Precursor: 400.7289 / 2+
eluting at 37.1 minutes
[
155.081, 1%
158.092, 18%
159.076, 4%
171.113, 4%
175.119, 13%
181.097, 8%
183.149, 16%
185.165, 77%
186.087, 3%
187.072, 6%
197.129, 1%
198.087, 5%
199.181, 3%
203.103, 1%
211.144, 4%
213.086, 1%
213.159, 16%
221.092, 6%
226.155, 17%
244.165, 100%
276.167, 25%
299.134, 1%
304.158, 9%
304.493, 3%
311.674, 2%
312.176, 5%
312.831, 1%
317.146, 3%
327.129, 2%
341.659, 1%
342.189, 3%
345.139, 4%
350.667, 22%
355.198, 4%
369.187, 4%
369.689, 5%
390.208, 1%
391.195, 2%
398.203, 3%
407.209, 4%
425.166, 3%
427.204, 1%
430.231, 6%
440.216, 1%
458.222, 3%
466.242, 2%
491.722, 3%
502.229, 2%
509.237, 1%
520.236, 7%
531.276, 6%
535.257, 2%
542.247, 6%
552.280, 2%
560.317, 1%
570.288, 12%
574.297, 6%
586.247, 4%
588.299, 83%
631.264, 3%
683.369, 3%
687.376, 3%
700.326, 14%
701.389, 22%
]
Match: VLGTGEPK (secure, 99%)
Chemical formula: C35H61N9O12
Bond coverage: 5 of 7
Protein: methylmalonyl-CoA epimerase (SPO0932, Q5LUX0)
Species: Ruegeria pomeroyi
Measured neutral mass: 799.443 Da
Fragment matches:
244.165,y2
588.299,y6
185.165,a2
701.389,y7
226.155,y2-H2O
213.159,b2
570.288,y6-H2O
430.231,y4
187.072,int(GE)
531.276,y5
159.076,int(GT)
345.139,int(GTGE)
171.113,int(LG)
355.198,y3-H2O
342.189,y7-H2O^2
683.369,y7-H2O

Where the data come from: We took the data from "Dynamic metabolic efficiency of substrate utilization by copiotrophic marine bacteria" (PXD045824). The study's record names Alteromonas macleodii and Ruegeria pomeroyi DSS-3. Sample details: strain: DSS-3; material: cells; medium: acetate. Proteins were subjected to digestion with trypsin. The spectra were recorded on Orbitrap Fusion.